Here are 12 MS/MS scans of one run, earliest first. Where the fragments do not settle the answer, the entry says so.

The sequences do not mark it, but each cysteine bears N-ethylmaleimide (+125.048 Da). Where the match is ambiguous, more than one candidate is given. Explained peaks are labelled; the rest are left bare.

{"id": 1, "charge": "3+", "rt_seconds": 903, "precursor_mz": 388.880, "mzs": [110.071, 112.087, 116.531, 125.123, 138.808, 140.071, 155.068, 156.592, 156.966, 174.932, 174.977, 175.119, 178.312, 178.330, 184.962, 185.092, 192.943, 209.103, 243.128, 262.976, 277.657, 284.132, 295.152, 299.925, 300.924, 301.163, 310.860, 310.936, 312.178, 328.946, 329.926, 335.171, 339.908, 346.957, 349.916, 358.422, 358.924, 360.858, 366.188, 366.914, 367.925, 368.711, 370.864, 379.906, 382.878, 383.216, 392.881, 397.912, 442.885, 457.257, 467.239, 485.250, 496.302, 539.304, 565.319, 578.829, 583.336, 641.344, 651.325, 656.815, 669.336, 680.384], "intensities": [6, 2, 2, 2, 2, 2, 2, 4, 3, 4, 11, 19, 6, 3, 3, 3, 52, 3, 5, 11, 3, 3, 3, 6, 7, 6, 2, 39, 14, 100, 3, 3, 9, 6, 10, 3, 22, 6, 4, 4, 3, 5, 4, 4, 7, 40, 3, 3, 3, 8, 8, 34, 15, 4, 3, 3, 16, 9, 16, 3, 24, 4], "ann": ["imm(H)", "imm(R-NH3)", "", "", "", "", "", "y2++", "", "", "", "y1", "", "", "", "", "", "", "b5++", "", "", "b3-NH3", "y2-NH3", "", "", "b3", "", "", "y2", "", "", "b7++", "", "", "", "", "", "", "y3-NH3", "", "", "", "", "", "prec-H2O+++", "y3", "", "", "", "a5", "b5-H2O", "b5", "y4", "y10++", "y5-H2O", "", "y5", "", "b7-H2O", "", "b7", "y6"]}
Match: SGRPSPSLAHR (95%)

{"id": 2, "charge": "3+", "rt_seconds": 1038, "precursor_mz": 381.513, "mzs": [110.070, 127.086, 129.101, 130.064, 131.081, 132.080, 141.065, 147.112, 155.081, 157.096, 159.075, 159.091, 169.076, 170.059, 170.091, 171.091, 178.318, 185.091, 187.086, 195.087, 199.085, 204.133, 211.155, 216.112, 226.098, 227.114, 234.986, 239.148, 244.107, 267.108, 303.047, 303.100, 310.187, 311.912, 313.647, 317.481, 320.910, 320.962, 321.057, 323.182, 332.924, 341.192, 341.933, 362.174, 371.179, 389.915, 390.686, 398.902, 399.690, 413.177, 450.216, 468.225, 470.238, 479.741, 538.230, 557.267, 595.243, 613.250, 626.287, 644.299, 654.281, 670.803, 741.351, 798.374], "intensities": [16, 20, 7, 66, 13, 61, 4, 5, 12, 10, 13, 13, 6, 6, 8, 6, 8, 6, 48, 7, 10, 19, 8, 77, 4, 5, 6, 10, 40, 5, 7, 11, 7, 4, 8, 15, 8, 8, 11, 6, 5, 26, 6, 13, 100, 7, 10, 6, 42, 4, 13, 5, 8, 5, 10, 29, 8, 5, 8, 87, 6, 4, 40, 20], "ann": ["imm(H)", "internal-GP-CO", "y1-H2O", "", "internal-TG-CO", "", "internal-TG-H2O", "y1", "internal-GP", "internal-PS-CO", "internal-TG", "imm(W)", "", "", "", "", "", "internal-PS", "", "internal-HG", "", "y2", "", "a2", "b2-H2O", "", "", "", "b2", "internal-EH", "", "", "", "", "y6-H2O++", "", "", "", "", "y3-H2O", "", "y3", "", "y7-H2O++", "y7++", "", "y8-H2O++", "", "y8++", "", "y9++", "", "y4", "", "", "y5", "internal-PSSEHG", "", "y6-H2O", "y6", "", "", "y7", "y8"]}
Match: GWTGPSSEHGK (99%)

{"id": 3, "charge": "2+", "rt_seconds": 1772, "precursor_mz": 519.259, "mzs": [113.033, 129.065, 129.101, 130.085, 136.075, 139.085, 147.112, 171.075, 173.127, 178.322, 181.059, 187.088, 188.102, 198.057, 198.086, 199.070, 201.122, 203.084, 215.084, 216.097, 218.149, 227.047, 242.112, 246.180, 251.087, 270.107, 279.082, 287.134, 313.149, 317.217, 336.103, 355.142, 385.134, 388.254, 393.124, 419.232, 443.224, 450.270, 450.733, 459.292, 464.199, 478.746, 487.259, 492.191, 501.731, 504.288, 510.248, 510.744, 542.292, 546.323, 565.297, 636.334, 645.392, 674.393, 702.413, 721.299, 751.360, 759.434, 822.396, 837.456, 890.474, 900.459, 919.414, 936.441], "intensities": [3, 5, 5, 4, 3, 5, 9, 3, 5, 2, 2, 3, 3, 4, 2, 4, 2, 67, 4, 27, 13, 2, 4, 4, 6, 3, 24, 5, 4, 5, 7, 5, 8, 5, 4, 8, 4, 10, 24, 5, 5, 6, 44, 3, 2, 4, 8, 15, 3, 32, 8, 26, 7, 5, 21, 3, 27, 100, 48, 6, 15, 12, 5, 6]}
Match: unknown

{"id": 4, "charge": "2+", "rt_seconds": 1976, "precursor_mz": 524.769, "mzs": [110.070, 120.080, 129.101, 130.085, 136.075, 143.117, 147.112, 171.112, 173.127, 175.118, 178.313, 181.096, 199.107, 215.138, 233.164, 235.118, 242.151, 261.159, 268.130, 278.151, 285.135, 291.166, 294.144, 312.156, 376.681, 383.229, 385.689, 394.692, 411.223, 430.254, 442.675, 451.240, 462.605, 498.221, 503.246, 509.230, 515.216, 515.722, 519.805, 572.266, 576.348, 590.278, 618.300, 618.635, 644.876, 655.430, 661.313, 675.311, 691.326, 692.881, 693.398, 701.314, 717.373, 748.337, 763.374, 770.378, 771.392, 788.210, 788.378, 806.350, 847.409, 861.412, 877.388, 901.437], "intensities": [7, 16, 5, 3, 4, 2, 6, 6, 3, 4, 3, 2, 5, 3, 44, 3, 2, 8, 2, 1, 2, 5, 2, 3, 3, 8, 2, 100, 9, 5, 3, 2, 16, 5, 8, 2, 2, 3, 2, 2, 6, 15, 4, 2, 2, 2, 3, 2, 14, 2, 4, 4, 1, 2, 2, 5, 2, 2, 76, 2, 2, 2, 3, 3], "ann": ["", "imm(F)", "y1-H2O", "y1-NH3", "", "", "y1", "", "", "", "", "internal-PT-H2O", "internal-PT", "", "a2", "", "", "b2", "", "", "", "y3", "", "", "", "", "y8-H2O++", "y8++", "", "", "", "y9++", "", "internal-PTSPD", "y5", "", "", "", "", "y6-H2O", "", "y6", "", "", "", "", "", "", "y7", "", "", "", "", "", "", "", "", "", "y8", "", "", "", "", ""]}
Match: FIPTSPDGSK (99%)
Likely interfering peptide: VAAMYSYSR (2+, m/z 524.25): b2 171.112, y1 175.118, b3 242.151, y5 675.311, y6 806.350, y7 877.388

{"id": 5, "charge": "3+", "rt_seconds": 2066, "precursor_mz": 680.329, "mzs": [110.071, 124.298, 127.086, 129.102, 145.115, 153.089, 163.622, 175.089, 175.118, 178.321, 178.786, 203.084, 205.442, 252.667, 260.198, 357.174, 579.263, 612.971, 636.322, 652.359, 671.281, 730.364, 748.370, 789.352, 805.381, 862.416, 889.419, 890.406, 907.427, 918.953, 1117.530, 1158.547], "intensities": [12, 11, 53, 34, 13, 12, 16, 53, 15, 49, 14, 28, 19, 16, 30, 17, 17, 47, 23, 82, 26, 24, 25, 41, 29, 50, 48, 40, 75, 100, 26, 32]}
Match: not identified

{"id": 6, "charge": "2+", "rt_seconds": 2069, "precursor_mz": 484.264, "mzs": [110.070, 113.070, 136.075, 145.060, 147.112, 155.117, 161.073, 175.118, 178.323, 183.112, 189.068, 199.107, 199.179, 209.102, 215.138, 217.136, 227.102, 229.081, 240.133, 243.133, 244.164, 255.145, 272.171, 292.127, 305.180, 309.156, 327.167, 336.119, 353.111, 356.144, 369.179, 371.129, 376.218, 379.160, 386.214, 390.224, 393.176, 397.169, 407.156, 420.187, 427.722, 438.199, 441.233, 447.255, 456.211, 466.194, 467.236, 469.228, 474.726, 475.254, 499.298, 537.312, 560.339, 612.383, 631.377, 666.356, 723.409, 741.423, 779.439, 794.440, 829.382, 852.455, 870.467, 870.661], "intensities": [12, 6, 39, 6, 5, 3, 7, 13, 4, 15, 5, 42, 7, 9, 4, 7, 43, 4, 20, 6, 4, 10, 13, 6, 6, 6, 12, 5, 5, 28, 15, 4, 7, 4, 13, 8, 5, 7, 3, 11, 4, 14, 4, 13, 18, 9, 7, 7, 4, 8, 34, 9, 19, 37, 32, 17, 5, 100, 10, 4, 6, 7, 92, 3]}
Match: unknown

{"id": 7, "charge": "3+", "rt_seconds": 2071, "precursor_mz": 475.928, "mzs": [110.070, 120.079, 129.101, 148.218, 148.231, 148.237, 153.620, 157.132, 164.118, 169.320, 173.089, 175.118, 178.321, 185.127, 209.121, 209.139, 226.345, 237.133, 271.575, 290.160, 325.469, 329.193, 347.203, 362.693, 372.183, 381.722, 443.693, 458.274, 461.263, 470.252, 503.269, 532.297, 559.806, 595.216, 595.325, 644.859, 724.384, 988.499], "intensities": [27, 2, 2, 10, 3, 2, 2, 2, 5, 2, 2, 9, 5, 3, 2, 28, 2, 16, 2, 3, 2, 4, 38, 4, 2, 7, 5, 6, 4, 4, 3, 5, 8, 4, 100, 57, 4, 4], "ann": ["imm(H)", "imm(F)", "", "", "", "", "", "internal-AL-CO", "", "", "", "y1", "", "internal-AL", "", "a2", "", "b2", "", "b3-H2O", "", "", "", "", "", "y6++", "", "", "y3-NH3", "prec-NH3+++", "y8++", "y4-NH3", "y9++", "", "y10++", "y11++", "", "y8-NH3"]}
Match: HVALNENVAFRR (98%)

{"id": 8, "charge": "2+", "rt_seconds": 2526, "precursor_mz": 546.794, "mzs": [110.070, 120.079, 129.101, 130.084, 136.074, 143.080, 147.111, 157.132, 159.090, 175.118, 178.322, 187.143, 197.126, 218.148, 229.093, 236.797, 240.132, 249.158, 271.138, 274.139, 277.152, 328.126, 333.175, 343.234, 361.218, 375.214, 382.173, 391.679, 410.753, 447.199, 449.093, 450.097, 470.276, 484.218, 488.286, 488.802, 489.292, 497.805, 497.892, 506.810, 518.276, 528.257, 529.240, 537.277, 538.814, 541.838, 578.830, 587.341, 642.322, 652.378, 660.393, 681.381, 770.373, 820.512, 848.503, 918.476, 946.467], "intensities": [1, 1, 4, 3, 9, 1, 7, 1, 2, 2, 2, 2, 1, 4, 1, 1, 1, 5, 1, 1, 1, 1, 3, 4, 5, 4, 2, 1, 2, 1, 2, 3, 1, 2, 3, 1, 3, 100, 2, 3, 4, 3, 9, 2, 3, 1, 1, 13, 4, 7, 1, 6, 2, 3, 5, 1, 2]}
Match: not identified

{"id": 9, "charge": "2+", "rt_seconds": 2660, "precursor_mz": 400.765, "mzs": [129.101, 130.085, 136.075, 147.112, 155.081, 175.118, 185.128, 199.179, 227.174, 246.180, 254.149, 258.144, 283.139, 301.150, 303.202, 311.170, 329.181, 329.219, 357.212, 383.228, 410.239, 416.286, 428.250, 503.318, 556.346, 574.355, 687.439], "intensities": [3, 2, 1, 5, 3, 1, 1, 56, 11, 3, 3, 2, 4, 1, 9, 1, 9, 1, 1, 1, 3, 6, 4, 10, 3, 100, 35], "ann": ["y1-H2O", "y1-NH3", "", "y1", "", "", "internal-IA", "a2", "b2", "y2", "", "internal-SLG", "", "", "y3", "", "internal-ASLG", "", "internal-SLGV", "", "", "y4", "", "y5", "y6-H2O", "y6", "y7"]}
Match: IIASLGVK (99%)

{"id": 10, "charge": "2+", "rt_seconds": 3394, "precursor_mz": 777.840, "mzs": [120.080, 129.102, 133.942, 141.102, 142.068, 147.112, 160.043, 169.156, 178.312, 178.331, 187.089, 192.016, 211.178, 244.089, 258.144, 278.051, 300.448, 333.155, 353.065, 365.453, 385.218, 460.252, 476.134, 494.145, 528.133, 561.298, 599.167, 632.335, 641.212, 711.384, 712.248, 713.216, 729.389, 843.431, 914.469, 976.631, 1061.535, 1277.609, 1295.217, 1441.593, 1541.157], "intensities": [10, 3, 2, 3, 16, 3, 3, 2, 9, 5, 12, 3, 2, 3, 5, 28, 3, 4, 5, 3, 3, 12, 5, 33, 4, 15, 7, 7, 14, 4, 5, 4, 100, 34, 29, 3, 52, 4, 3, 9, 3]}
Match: unknown

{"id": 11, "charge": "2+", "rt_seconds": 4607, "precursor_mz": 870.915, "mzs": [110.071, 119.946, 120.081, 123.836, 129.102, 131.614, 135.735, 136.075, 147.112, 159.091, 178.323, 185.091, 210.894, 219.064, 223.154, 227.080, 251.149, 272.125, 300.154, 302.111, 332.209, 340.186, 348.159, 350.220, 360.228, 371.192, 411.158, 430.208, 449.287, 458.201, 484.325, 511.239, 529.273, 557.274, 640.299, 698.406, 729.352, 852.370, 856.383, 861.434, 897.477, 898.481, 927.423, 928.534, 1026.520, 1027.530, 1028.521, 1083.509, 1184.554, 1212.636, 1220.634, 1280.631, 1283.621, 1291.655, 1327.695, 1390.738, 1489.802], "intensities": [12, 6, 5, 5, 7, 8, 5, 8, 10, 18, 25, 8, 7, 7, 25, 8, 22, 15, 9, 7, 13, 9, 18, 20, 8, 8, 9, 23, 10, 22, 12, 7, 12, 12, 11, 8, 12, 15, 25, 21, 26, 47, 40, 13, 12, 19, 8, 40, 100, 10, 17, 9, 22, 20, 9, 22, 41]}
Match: unidentified

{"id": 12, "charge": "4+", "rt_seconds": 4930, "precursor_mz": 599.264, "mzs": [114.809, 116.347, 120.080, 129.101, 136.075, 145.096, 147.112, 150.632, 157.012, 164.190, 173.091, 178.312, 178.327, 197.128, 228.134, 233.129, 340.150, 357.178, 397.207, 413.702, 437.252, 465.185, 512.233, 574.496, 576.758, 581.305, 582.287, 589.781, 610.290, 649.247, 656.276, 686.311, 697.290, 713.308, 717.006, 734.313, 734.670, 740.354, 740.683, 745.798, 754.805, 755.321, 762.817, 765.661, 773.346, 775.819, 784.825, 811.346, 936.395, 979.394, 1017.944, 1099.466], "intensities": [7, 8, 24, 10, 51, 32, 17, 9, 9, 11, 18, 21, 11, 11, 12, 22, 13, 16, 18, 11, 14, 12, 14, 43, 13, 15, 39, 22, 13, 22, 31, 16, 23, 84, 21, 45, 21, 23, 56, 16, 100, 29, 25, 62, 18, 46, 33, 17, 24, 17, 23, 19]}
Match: not identified

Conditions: Species listed for the study: Yarrowia lipolytica and Rhodotorula toruloides. Recorded for this sample: strain: IFO0880; material: cells; method: label-free data-dependent acquisition, Orbitrap Fusion Lumos. Enzymatic digestion was performed using trypsin. The technique used to fragment the peptides was HCD.